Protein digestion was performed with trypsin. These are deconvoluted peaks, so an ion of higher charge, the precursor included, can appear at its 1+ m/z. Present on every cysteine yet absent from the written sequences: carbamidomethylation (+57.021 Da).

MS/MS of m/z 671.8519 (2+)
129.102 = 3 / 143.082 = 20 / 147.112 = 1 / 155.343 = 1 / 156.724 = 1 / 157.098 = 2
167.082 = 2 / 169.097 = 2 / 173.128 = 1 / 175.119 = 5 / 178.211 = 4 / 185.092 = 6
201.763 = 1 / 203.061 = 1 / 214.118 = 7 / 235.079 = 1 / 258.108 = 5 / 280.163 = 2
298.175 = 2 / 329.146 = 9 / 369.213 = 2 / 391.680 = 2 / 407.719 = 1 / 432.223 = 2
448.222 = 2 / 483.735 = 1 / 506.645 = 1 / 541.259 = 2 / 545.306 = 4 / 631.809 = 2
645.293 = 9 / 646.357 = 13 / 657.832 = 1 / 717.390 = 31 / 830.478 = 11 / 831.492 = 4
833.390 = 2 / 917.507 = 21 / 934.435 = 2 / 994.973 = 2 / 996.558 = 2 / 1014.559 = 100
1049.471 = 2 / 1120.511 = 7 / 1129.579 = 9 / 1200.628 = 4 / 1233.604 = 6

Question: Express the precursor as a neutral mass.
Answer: The neutral mass is 1341.689 Da, from (m/z − 1.00728) × 2.

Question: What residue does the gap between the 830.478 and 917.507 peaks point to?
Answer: The step is 87.029; serine (S) has residue mass 87.032 and matches it.

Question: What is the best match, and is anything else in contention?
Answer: AAADPSLATLQER [very high, 99%]

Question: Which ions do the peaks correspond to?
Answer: 175.119 y1; 432.223 y3; 545.306 y4; 646.357 y5; 717.390 y6; 830.478 y7; 917.507 y8; 1014.559 y9; 1129.579 y10; 1200.628 y11; 143.082 b2; 214.118 b3; 329.146 b4; 996.558 y9-H2O; 157.098 PS-CO internal; 167.082 PS-H2O internal; 185.092 PS internal; 258.108 QE internal; 298.175 PSL internal; 369.213 PSLA internal